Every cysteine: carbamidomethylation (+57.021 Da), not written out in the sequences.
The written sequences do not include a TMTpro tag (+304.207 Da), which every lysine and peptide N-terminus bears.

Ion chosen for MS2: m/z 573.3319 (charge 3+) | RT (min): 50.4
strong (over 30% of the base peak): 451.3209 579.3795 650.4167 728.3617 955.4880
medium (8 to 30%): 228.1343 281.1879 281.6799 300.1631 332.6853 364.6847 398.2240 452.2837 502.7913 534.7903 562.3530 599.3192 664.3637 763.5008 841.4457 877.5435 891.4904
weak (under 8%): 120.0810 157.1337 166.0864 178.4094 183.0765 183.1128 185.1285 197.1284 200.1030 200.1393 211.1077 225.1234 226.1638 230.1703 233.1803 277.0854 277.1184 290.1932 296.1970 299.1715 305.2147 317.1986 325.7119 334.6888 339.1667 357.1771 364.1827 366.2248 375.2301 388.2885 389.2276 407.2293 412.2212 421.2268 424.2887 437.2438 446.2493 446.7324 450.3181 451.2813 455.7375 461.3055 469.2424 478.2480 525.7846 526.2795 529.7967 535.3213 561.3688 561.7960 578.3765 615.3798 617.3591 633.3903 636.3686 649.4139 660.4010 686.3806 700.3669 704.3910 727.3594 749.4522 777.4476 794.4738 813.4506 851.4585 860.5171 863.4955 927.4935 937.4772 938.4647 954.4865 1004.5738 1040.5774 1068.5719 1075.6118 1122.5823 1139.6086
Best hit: FM(+15.99)ELNLAQK
P(correct): 99%
Modified residues: oxidation on M2
Chemical formula: C65[13C]14H130N14[15N]4O21S
Calculated monoisotopic mass: 1716.9730 Da
Mass error: +0.5 ppm
Explained intensity: 72%
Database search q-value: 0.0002
Source protein: Prefoldin subunit 3 (VBP1, P61758)
Residues: 62-70
Organism: Homo sapiens
Peak labels: 451.3209 (y1), 226.1638 (y1++), 579.3795 (y2), 290.1932 (y2++), 650.4167 (y3), 325.7119 (y3++), 763.5008 (y4), 877.5435 (y5), 452.2837 (b1), 599.3192 (b2), 728.3617 (b3), 841.4457 (b4), 955.4880 (b5), 1068.5719 (b6), 1139.6086 (b7), 561.3688 (y2-H2O), 562.3530 (y2-NH3), 281.6799 (y2-NH3++), 633.3903 (y3-NH3), 317.1986 (y3-NH3++), 860.5171 (y5-NH3), 535.3213 (b2-CH4SO), 664.3637 (b3-CH4SO), 777.4476 (b4-CH4SO), 891.4904 (b5-CH4SO), 937.4772 (b5-H2O), 938.4647 (b5-NH3), 1004.5738 (b6-CH4SO), 1075.6118 (b7-CH4SO), 1122.5823 (b7-NH3), 424.2887 (a1), 700.3669 (a3), 813.4506 (a4), 927.4935 (a5), 1040.5774 (a6), 157.1337 (int LA-CO), 185.1285 (int LA), 200.1030 (int AQ), 200.1393 (int LN-CO), 228.1343 (int LN), 277.0854 (int M(+15.99)E), 299.1715 (int NLA), 339.1667 (int ELN-H2O), 357.1771 (int ELN), 120.0810 (imm. F), 305.2147 (tag ion)

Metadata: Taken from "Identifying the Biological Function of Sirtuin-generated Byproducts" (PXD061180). In terms of species, the sample is from Homo sapiens. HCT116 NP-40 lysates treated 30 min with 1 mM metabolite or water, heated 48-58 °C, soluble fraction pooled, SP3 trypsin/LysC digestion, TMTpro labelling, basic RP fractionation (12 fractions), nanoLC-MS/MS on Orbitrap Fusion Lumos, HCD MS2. Conditions of this sample: strain: HCT116; material: cell lysate; extract: soluble fraction after 48-58 °C heat gradient; multiplexed treatments: water control, O-acetyl-ADP-ribose, ADP-ribose, nicotinamide, NAD, AMP (1 mM each). The protein sample was treated with trypsin for digestion. Fragmentation: HCD; instrument: Orbitrap Fusion Lumos.